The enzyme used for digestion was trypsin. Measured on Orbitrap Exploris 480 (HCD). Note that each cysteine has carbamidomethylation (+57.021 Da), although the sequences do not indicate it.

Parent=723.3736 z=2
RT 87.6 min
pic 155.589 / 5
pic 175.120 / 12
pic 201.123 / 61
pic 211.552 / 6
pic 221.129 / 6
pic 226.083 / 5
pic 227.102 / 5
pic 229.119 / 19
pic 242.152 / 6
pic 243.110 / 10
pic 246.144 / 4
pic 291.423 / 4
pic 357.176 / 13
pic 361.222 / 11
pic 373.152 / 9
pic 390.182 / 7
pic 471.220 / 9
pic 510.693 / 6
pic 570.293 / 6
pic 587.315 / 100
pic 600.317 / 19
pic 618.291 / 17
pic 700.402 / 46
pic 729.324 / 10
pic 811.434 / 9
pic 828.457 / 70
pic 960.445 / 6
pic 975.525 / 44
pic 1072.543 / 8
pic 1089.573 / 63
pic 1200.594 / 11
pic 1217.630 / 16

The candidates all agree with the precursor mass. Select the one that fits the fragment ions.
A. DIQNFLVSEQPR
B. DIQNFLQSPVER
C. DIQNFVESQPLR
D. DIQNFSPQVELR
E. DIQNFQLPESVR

E.

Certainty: near certain
Matched peaks: 175.12 is y1 +R, 361.22 is y3 +SV, 587.32 is y5 +PE, 700.40 is y6 +L, 828.46 is y7 +Q, 975.53 is y8 +F, 1089.57 is y9 +N, 1217.63 is y10 +Q, 229.12 is b2 +DI, 357.18 is b3 +Q, 471.22 is b4 +N, 618.29 is b5 +F, 570.29 is y5-NH3, 811.43 is y7-NH3, 1072.54 is y9-NH3, 1200.59 is y10-NH3, 600.32 is y10-H2O++, 729.32 is b6-NH3, 201.12 is a2, 227.10 is internal PE, 242.15 is internal IQ, 243.11 is internal QN